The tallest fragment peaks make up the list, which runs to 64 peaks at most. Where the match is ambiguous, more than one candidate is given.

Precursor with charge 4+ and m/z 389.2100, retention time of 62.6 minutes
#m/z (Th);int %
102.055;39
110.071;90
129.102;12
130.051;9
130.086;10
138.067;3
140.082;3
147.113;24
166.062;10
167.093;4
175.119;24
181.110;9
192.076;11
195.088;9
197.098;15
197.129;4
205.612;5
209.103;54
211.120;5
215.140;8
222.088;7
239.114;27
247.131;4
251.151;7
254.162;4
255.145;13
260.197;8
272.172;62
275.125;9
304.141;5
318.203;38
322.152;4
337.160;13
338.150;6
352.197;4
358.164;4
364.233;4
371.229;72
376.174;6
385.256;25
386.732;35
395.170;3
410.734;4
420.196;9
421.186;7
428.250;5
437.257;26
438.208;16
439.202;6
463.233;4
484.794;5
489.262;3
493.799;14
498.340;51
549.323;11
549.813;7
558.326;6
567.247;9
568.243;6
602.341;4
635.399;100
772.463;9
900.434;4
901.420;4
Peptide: AHQ(+0.98)TELTHHLLPR
Confidence: more likely than not
Other contenders: AHQTELTHHLLPR selected as M+1 (less likely)
The extra dalton could be deamidation or an isotope peak.
Precursor neutral mass: 1552.811 Da
Fragment annotation, taking the likeliest candidate: {"y5": 635.399, "immonium H": 110.071, "y2": 272.172, "b2": 209.103, "y4": 498.340, "immonium E": 102.055, "y5 2+": 318.203, "y6 2+": 386.732, "internal-TH": 239.114, "y7 2+": 437.257, "y3": 385.256, "y1": 175.119, "y8 2+": 493.799, "y2-NH3": 255.145, "y9-H2O 2+": 549.323, "a2": 181.110, "internal-HH": 275.125, "y6": 772.463, "internal-LT": 215.140, "internal-HL": 251.151, "b4-H2O": 421.186, "y9-NH3 2+": 549.813, "internal-THH": 376.174, "b5": 568.243, "b3": 338.150, "y9 2+": 558.326, "internal-TH-CO": 211.120, "y8-H2O 2+": 484.794, "y7-H2O 2+": 428.250, "internal-HH-CO": 247.131, "internal-HLL": 364.233, "internal-LTH": 352.197, "internal-LT-H2O": 197.129, "internal-THH-H2O": 358.164, "b8-H2O": 901.420, "y2-H2O": 254.162}

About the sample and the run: Derived from Saccharomyces cerevisiae. Conditions of this sample: material: mitochondria. The proteins had been digested by trypsin. For these measurements the instrument was Orbitrap Exploris 480.